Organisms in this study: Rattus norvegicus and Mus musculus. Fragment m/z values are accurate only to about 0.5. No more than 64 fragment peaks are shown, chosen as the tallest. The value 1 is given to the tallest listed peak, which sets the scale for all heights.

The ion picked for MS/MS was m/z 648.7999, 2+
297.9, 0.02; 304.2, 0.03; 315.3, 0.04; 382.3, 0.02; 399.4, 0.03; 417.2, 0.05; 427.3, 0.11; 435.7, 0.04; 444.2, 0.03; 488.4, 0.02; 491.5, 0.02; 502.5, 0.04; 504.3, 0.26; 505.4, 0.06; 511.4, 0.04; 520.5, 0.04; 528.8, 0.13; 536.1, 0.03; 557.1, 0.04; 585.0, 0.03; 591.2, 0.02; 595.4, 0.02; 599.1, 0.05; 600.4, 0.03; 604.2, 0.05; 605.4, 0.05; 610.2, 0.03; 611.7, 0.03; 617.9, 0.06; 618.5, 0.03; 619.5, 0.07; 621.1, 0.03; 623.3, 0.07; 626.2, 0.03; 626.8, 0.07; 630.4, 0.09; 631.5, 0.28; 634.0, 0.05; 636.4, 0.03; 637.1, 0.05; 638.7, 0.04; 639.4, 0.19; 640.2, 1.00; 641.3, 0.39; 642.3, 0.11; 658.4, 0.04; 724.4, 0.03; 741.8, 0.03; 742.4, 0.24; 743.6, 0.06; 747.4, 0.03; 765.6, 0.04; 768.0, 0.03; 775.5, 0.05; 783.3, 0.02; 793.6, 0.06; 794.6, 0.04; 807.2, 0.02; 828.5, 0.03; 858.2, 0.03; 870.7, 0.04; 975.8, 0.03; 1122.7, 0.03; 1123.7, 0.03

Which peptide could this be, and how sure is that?
[Ammonia-loss]-QEWQTHSLER [very high]

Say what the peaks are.
m/z 304.2: y2
m/z 417.2: y3
m/z 504.3: y4
m/z 641.3: y5
m/z 742.4: y6
m/z 528.8: y8^2
m/z 427.3: b3
m/z 623.3: y5-H2O
m/z 724.4: y6-H2O
m/z 639.4: b5-NH3
m/z 640.2: parent-H2O^2
m/z 505.4: y4+i
m/z 642.3: y5+i
m/z 743.6: y6+i

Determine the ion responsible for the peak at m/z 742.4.
The m/z 742.4 peak is y6, meaning the last 6 residues (THSLER), charge 1+.

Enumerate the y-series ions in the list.
y2, y3, y4, y5, y6 and y8.

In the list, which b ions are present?
b3.